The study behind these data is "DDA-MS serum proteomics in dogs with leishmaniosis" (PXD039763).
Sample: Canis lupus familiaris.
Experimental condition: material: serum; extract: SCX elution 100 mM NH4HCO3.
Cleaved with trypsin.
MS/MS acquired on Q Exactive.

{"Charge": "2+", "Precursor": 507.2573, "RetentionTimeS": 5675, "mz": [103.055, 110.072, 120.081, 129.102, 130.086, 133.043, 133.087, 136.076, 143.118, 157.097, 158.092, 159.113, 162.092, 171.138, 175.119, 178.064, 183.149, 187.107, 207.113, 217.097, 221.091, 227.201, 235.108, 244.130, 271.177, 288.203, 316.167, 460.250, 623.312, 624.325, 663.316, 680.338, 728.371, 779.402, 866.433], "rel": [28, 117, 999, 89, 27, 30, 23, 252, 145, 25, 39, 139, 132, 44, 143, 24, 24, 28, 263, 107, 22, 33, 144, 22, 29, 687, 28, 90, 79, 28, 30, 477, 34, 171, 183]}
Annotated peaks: 175.119 y1+ +R; 288.203 y2+ +L; 460.250 y4+ +GD; 623.312 y5+ +Y; 680.338 y6+ +G; 779.402 y7+ +V; 866.433 y8+ +S; 235.108 b2+ +FS; 158.092 y1-NH3+; 271.177 y2-NH3+; 663.316 y6-NH3+; 217.097 b2-H2O+; 316.167 b3-H2O+; 207.113 a2+; 129.102 int. VG-CO; 157.097 int. VG; 159.113 int. SV-CO; 187.107 int. SV; 221.091 int. GY; 244.130 int. SVG; 120.081 immonium F; 136.076 immonium Y
Top hit: FSVGYGDLR
Estimated confidence: almost certain
Competing matches: none
Mass error: +2.2 ppm | Explained intensity: 85% | Order not fixed by the main ion series: G6-D7